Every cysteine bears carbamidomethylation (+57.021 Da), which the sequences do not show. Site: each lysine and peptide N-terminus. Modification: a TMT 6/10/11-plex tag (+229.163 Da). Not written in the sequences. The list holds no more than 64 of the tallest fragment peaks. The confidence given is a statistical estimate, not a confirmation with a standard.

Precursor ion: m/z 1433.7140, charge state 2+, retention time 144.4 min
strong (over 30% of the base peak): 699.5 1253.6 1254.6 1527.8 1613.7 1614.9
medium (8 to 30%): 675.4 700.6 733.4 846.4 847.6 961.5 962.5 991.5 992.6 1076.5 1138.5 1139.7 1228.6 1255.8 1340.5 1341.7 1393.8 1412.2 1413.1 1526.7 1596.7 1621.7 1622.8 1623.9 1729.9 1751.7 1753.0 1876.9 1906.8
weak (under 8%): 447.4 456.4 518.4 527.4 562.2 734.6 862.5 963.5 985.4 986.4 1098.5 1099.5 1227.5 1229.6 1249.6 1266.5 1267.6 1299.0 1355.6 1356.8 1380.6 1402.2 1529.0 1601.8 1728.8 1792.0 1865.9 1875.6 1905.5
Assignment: ILAGDYEFDSPYW[+3.9949]DDISQAAK (very likely, 90%)
Source protein: CaM kinase-like vesicle-associated protein (Camkv, Q3UHL1)
Protein positions: 240-260
Peak labels: 447.4 is y2+ | 518.4 is y3+ | 733.4 is y5+ | 846.4 is y6+ | 961.5 is y7+ | 1076.5 is y8+ | 1266.5 is y9+ | 1526.7 is y11+ | 1613.7 is y12+ | 1728.8 is y13+ | 456.4 is b2+ | 527.4 is b3+ | 699.5 is b5+ | 862.5 is b6+ | 991.5 is b7+ | 1138.5 is b8+ | 1253.6 is b9+ | 1340.5 is b10+ | 1249.6 is y9-NH3+ | 1596.7 is y12-NH3+ | 700.6 is b5+ isotope | 734.6 is y5+ isotope | 847.6 is y6+ isotope | 962.5 is y7+ isotope | 992.6 is b7+ isotope

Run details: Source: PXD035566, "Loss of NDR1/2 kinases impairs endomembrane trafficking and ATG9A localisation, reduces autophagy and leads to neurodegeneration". Sample origin: Mus musculus. Recorded for this sample: strain: C57BL/6J background; material: hippocampus; time: postnatal day 20; extract: total proteome (phospho-enrichment flow-through), high-pH reversed-phase fraction; tmt mix: 5 control and 5 Ndr1/2 double knockout hippocampi; fraction: high-pH fraction 4. Proteins were subjected to digestion with trypsin. Spectra were recorded on Orbitrap Eclipse using CID fragmentation. MS2 resolution: low (0.5 m/z tolerance).